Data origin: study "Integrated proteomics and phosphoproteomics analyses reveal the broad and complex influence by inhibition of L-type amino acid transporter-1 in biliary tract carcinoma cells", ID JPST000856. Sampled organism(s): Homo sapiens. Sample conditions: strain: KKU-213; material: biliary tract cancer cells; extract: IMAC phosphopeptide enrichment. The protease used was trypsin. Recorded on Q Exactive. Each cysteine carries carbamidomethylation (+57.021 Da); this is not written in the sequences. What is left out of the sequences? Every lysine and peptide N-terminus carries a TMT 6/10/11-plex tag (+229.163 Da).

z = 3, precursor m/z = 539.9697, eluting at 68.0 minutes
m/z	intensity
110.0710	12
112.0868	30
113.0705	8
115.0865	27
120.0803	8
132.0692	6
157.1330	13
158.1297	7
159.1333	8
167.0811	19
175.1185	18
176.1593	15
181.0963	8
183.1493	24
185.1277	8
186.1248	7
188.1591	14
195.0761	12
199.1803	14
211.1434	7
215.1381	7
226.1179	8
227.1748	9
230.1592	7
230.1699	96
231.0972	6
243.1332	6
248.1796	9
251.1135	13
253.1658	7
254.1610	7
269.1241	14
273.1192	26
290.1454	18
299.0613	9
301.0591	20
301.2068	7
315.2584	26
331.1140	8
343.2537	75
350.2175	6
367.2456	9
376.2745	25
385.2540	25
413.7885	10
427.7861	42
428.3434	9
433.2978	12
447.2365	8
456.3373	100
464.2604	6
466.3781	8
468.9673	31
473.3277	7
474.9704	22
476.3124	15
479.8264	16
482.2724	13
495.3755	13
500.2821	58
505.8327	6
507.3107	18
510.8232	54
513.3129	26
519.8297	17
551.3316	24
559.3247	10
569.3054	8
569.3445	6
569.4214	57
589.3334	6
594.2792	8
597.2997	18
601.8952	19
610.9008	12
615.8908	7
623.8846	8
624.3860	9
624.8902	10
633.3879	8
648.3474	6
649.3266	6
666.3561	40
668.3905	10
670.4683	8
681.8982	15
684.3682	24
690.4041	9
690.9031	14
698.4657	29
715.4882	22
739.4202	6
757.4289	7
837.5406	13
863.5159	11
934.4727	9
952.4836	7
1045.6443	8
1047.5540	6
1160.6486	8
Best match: LLLERPS(ph)PIRD
How sure: 99%
Competing matches: -
Mods: phosphorylation on S7
Chemical formula: C66[13C]4H122N18[15N]O22P
Calculated monoisotopic mass: 1616.8854 Da
Mass error: +1.2 ppm
Explained intensity: 45%
Protein: RNA-binding protein 15 (RBM15, Q96T37)
Location: 694-704
Protein's organism: Homo sapiens
Measured neutral mass: 1616.887 Da
Specificity: one end was not made by the enzyme
Residues whose order the peaks leave open: P8-I9, R10-D11
Assigned peaks:
  456.3373 b2
  230.1699 whole tag
  343.2537 b1
  500.2821 y4
  569.4214 b3
  510.8232 b7-H3PO4++
  427.7861 b5++
  666.3561 y6-H3PO4
  112.0868 R-NH3 immonium
  698.4657 b4
  273.1192 y2-NH3
  315.2584 a1
  290.1454 y2
  507.3107 precursor-H3PO4+++
  476.3124 b6++
  837.5406 b5-NH3
  482.2724 y4-H2O
  428.3434 a2
  367.2456 PIR internal
  569.3054 y5-H3PO4
  670.4683 a4
  615.8908 b9-H3PO4++
  589.3334 y10-H3PO4++